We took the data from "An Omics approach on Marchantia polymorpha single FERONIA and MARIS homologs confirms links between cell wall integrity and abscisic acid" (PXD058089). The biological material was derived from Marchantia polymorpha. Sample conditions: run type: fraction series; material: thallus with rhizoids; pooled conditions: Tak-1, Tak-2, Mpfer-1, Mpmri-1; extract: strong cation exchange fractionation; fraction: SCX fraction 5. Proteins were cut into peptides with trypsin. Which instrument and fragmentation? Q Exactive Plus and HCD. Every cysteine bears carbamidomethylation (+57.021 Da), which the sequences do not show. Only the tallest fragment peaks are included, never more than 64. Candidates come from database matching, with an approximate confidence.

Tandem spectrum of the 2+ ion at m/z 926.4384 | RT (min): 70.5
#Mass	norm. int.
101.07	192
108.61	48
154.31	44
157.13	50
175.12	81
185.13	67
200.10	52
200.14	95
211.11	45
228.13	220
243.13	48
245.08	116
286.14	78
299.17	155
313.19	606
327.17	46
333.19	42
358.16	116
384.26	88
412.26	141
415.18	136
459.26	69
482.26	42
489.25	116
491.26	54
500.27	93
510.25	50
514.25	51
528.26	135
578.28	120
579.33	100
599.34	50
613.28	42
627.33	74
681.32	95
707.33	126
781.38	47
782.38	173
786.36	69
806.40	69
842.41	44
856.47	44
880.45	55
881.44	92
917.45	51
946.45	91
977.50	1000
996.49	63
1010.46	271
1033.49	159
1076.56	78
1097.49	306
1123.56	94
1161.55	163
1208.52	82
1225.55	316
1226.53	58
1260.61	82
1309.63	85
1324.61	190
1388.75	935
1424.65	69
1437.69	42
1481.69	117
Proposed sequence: GLDELVQSGM[+15.9949]VESSASAR (prob. 0.99)
Modifications: oxidation on M10
Formula: C74H126N22O31S
Monoisotopic mass: 1850.8680 Da
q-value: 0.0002
Protein: Aminotransferase class I/classII large domain-containing protein (AXG93_1508s1070, A0A176WCJ0)
Taxon: Marchantia polymorpha
Observed mass: 1850.862 Da
Residues the ladder does not order: G1-D3, G9-M10, S14-A15, S16-A17
Annotated peaks: 175.12 -> y(1), 333.19 -> y(3), 491.26 -> y(5), 578.28 -> y(6), 707.33 -> y(7), 806.40 -> y(8), 1010.46 -> y(10), 1097.49 -> y(11), 1225.55 -> y(12), 613.28 -> y(12)^2, 1324.61 -> y(13), 1437.69 -> y(14), 286.14 -> b(3), 415.18 -> b(4), 528.26 -> b(5), 627.33 -> b(6), 842.41 -> b(8), 1033.49 -> y(11)-CH4SO, 1161.55 -> y(12)-CH4SO, 1208.52 -> y(12)-NH3, 1260.61 -> y(13)-CH4SO, 510.25 -> b(5)-H2O, 881.44 -> b(9)-H2O, 500.27 -> a(5), 599.34 -> a(6), 358.16 -> int. LDE, 101.07 -> imm Q